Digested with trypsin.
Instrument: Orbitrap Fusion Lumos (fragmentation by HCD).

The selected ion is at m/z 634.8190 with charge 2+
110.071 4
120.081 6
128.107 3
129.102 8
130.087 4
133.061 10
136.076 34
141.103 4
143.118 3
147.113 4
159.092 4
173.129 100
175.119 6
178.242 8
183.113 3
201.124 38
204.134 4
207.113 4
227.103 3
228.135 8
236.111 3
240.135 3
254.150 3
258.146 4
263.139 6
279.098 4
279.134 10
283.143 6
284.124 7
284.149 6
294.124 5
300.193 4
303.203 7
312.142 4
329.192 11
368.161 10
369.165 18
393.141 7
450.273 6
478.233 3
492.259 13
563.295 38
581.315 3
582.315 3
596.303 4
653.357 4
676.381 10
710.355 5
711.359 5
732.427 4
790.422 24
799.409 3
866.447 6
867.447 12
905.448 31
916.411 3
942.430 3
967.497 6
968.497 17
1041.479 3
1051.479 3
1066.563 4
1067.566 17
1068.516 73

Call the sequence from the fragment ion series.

The neutral mass is 1267.623 Da for the 2+ precursor at m/z 634.8190.

y series (read from the C-terminus; start 19.018, water plus a proton):
y1 175.119: +156.101 = R
y3 329.192: +154.073 = possibly G + P (order not shown)
y4 492.259: +163.067 = Y
y5 563.295: +71.036 = A
y6 676.381: +113.086 = L/I
y7 790.422: +114.041 = N
y8 905.448: +115.026 = D
y9 1068.516: +163.068 = Y
Subtract the last y ion from the whole peptide (MH+): 200.11 = possibly L/I + S, or T + V (order not shown)

Sequence with mass gaps: {200.11}YDNLAY{154.073}R. L stands for leucine or isoleucine, which have the same mass.

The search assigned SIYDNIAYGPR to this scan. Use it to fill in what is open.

The gap of 200.11 is SI, calculated 200.116.
The gap of 154.073 is GP, calculated 154.074.
Peptide mass: 1267.620 Da (calculated).

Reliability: high, 99%
Peak identities: 173.13 = a2+, 1068.52 = y9+, 201.12 = b2+, 563.30 = y5+, 136.08 = Y immonium, 905.45 = y8+, 790.42 = y7+, 492.26 = y4+, 329.19 = y3+, 676.38 = y6+, 228.14 = int. NI, 393.14 = int. YDN, 175.12 = y1+, 279.10 = int. YD, 183.11 = b2-H2O+, 1051.48 = y9-NH3+